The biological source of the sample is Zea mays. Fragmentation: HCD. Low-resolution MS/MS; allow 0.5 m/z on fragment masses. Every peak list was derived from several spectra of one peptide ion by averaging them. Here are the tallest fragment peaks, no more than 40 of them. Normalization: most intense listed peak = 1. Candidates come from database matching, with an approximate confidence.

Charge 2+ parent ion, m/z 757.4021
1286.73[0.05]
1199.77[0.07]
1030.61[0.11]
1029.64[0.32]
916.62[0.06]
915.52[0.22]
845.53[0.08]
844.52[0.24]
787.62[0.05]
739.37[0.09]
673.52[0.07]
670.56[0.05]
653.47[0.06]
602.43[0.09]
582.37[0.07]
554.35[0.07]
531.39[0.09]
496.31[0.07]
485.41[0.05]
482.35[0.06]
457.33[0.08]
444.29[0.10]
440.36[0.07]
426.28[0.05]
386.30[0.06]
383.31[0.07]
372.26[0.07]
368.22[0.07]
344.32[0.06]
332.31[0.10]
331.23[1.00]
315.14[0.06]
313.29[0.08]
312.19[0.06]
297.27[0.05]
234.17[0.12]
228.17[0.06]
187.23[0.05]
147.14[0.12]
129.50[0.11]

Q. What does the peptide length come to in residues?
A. Residues: 17.

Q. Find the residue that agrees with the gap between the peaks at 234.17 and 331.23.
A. A gap of 97.06 fits proline (P), residue mass 97.05.

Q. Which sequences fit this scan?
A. {"AGVSGLNAGNAASIPSK": "confident"}

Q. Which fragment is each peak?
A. y1+ (147.14) | b3+ (228.17) | y2+ (234.17) | b4-H2O+ (297.27) | y3-H2O+ (313.29) | b4+ (315.14) | y3+ (331.23) | a5+ (344.32) | b5+ (372.26) | y4-H2O+ (426.28) | y4+ (444.29) | a6+ (457.33) | b6+ (485.41) | y5+ (531.39) | b7-NH3+ (582.37) | y6+ (602.43) | b8-NH3+ (653.47) | b8+ (670.56) | y7+ (673.52) | y8+ (787.62) | y9+ (844.52) | y9+ isotope (845.53) | y10+ (915.52) | y10+ isotope (916.62) | y11+ (1029.64) | y11+ isotope (1030.61) | y13+ (1199.77) | y14+ (1286.73)

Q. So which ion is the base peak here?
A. Peak at m/z 331.23, assigned y3+: the last 3 residues (PSK), charge 1+.

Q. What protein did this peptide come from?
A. Non-specific lipid-transfer protein (P19656), residues 85 to 101.